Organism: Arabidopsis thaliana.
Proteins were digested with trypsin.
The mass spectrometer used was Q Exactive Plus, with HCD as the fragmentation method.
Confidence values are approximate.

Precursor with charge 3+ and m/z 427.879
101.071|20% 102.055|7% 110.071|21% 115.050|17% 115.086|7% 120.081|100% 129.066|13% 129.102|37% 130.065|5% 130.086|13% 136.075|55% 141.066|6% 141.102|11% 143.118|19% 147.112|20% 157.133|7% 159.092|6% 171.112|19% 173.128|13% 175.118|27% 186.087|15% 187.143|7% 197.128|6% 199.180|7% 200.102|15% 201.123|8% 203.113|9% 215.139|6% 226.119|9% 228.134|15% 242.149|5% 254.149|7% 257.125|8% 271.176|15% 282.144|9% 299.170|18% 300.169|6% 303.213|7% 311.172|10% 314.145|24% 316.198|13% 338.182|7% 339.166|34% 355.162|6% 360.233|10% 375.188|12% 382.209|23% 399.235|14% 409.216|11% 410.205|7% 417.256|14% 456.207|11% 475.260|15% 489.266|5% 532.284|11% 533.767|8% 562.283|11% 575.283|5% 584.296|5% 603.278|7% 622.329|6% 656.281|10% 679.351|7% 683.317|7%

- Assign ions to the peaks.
  175.118 y1 +R; 417.256 y2 +K[GG]; 532.284 y3 +D; 679.351 y4 +F; 456.207 b4; 603.278 b5 +F; 171.112 a2; 299.170 a3; 575.283 a5; 355.162 internal PQE; 101.071 Imm-Q; 102.055 Imm-E; 120.081 Imm-F

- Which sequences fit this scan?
  TPQEFFDK[GG]R
Confidence: secure
Competing matches: none in contention

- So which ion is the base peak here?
  m/z 120.081 is Imm-F: the immonium ion of phenylalanine.

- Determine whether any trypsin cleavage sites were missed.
  Count: 0.